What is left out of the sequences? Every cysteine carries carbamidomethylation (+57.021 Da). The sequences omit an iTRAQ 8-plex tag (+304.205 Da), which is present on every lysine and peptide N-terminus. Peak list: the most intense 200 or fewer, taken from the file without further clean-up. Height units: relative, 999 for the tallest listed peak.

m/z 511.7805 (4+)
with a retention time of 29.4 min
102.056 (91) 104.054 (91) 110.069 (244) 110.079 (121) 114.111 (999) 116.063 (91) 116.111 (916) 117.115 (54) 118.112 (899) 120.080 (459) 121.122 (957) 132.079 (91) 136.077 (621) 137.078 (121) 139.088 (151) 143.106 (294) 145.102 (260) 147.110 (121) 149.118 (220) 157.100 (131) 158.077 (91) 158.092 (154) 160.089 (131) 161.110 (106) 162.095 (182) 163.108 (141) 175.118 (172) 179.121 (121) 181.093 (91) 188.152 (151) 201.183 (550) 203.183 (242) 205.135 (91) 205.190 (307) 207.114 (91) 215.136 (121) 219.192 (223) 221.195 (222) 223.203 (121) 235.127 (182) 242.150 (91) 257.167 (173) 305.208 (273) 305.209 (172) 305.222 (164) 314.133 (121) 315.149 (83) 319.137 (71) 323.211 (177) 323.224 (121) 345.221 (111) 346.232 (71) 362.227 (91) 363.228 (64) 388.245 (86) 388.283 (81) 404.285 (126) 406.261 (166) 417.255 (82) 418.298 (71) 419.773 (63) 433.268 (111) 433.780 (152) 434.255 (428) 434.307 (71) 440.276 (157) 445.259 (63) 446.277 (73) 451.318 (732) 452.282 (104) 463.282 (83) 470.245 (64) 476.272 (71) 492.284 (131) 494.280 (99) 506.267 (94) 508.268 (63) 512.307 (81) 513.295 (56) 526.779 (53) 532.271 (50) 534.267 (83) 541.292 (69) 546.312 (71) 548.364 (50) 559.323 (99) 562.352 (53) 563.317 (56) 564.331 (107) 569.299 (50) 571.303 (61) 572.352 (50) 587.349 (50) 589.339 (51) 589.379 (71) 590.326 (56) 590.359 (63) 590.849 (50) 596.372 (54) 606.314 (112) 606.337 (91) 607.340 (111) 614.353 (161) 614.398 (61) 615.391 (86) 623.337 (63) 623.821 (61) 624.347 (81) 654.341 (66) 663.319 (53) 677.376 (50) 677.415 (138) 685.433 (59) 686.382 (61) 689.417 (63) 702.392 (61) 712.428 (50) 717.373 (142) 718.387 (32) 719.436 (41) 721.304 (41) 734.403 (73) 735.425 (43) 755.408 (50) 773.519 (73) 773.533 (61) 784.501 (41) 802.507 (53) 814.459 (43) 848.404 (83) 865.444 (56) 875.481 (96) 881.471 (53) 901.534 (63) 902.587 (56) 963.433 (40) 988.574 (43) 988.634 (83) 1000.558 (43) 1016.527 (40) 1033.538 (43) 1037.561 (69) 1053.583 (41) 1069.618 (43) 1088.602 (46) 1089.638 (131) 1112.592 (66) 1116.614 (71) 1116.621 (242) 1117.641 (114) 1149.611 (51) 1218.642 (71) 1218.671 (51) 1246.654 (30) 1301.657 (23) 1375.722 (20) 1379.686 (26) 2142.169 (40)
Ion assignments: 175.12 y1 +R | 345.22 y3 +GL | 492.28 y4 +F | 606.34 y5 +N | 734.40 y6 +Q | 865.44 y7 +M | 434.26 b1 +E | 433.78 b2^2 +K | 158.09 y1-17 | 717.37 y6-17 | 848.40 y7-17 | 963.43 y8-17 | 406.26 a1 | 102.06 immonium E | 104.05 immonium M | 114.11 reporter | 116.11 reporter | 117.12 reporter | 118.11 reporter | 121.12 reporter
Peptide: EKPTDMQNFGLR
Confidence: 90%
Mods: only the fixed ones | Formula: C75[13C]14H146N24[15N]2O26S | Precursor error: -5.1 ppm | Matched intensity: 28% | Bonds covered: 8 of 11 | From protein: SWI/SNF related, matrix associated, actin dependent regulator of chromatin subfamily c member 2 (SMARCC2, A0ABI7ZTV6) | Residues: 567-578 | Precursor neutral mass: 2043.093 Da | Stretches of unproven order: P3-D5, G10-L11

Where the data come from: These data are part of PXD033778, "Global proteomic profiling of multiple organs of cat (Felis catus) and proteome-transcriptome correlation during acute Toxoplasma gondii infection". The sample comes from Felis catus. Sample details: time: 7 days post-infection. Proteins were proteolysed with trypsin. Instrument | TripleTOF 5600.